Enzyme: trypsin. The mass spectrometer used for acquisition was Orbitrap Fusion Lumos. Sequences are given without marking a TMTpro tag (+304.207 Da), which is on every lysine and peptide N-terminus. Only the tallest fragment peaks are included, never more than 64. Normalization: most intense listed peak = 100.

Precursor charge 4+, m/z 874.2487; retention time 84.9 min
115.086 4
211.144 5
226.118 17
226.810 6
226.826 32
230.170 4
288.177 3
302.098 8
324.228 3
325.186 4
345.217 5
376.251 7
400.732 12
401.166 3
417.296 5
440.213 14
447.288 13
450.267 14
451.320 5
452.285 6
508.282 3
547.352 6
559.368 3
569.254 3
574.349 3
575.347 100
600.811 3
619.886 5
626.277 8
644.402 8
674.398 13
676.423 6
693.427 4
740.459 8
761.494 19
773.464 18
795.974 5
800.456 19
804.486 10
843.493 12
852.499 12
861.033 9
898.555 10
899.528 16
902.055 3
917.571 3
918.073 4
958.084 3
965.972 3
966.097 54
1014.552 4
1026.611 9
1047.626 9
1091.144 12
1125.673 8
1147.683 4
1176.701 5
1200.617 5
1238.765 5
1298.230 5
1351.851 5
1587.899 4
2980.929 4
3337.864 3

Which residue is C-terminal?
Residue: arginine (R).

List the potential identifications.
#1 AAQPQVDEGLSYPLLQQLLVQHPGKR | near certain

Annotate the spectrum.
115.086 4 unknown
211.144 5 int PL
226.118 17 int QP
226.810 6 unknown
226.826 32 unknown
230.170 4 unknown
288.177 3 unknown
302.098 8 int DEG
324.228 3 int PLL
325.186 4 int PQV
345.217 5 unknown
376.251 7 b1
400.732 12 unknown
401.166 3 int VDEG
417.296 5 unknown
440.213 14 int PQVD
447.288 13 b2
450.267 14 unknown
451.320 5 unknown
452.285 6 int PLLQ
508.282 3 unknown
547.352 6 a3
559.368 3 unknown
569.254 3 int PQVDE
574.349 3 y12^3
575.347 100 b3
600.811 3 unknown
619.886 5 y8^2
626.277 8 int PQVDEG
644.402 8 y14^3
674.398 13 unknown
676.423 6 y9^2
693.427 4 int PLLQQL
740.459 8 y10^2
761.494 19 y4
773.464 18 unknown
795.974 5 y11-NH3^2
800.456 19 b5
804.486 10 y11^2
843.493 12 unknown
852.499 12 unknown
861.033 9 y12^2
898.555 10 y5
899.528 16 b6
902.055 3 unknown
917.571 3 y13^2
918.073 4 y13^2 isotope
958.084 3 unknown
965.972 3 unknown
966.097 54 y14^2
1014.552 4 b7
1026.611 9 y6
1047.626 9 y15^2
1091.144 12 y16^2
1125.673 8 y7
1147.683 4 y17^2
1176.701 5 unknown
1200.617 5 b9
1238.765 5 y8
1298.230 5 y20^2
1351.851 5 y9
1587.899 4 unknown
2980.929 4 unknown
3337.864 3 unknown

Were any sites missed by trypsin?
1; cleavage was missed after K25.

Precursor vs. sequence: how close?
Referenced to the computed m/z of 874.2498, the error is -1.3 ppm.